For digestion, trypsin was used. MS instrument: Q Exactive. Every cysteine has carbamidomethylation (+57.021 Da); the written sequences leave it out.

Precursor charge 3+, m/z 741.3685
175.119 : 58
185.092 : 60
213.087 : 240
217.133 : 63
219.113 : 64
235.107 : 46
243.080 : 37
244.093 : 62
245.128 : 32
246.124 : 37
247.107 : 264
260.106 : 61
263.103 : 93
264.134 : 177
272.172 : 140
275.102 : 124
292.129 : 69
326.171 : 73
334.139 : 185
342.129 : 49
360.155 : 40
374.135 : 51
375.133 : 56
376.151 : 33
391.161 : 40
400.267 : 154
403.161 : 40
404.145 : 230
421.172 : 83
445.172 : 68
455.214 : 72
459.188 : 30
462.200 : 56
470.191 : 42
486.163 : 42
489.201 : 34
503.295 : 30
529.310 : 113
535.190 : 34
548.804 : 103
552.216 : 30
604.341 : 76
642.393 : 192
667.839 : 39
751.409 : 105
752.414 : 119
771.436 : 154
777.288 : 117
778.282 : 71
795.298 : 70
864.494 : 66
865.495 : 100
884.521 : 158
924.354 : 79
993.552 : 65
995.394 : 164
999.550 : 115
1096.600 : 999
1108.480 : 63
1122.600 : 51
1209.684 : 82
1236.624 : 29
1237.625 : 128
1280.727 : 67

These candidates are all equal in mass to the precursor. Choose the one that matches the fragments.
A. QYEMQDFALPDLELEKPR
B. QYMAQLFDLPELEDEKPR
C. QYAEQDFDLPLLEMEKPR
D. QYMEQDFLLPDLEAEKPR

(A)
Match counts for b and y ions: 16 for A, 5 for B, 5 for C and 8 for D.

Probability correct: 99%
Assignments: 175.119 y1, 185.092 int. PD-28, 213.087 int. PD, 219.113 int. FA, 235.107 int. DF-28, 244.093 int. QD, 260.106 int. MQ, 263.103 int. DF, 264.134 a2, 272.172 y2, 275.102 b2-17, 292.129 b2, 326.171 int. LPD, 334.139 int. DFA, 375.133 int. MQD, 391.161 int. QDF, 400.267 y3, 403.161 b3-18, 404.145 b3-17, 421.172 b3, 455.214 int. PDLE, 462.200 int. QDFA, 529.310 y4, 535.190 b4-17, 548.804 y9^2, 552.216 b4, 642.393 y5, 771.436 y6, 777.288 b6-18, 795.298 b6, 884.521 y7, 924.354 b7-18, 995.394 b8-18, 999.550 y8, 1096.600 y9, 1108.480 b9-18, 1209.684 y10, 1280.727 y11
Probable co-eluting peptide: FPDEQLFTNLTR, 2+, precursor 740.88. Ions: 245.128 b2, 360.155 b3, 489.201 b4, 503.295 y4, 604.341 y5, 751.409 y6, 864.494 y7, 1236.624 y10